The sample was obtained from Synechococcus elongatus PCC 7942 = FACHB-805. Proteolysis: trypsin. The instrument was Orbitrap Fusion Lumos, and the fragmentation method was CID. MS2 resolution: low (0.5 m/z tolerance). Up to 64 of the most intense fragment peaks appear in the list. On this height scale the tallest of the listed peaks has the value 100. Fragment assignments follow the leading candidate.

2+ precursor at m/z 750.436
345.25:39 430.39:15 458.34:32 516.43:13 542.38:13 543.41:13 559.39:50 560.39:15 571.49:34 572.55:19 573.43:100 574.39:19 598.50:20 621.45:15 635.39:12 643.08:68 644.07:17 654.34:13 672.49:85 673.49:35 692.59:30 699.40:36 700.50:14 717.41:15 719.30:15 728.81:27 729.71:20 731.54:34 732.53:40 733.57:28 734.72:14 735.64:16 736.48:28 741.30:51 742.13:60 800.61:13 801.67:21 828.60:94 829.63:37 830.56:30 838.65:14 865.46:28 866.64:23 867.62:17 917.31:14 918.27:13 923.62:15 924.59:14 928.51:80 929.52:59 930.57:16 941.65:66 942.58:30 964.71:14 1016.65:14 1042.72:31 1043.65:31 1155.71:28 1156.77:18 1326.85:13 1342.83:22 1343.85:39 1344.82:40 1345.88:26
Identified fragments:
m/z 559.39: y5
m/z 672.49: y6
m/z 1042.72: y9
m/z 1155.71: y10
m/z 345.25: b1
m/z 458.34: b2
m/z 571.49: b3
m/z 699.40: b4
m/z 828.60: b5
m/z 941.65: b6
m/z 542.38: y5-NH3
m/z 923.62: b6-H2O
m/z 430.39: a2
m/z 741.30: p-H2O^2+
m/z 560.39: y5 isotope
m/z 673.49: y6 isotope
m/z 700.50: b4 isotope
m/z 829.63: b5 isotope
m/z 942.58: b6 isotope
m/z 1156.77: y10 isotope
Proposed sequence: (tmt)-DLLQELPSLSR
Confidence: 99%
PTMs: a TMT 6/10/11-plex tag on the N-terminus; Chemical formula: C63[13C]4H115N16[15N]O21; Calculated mass: 1498.8558 Da; Matched intensity: 39%; Backbone bonds with an ion: 6 of 10; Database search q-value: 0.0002; From protein: Helicase HerA central domain-containing protein (Synpcc7942_0981, Q31PK8); Location: 484-494; Measured neutral mass: 1498.857 Da; Order not fixed by the main ion series: P7-R11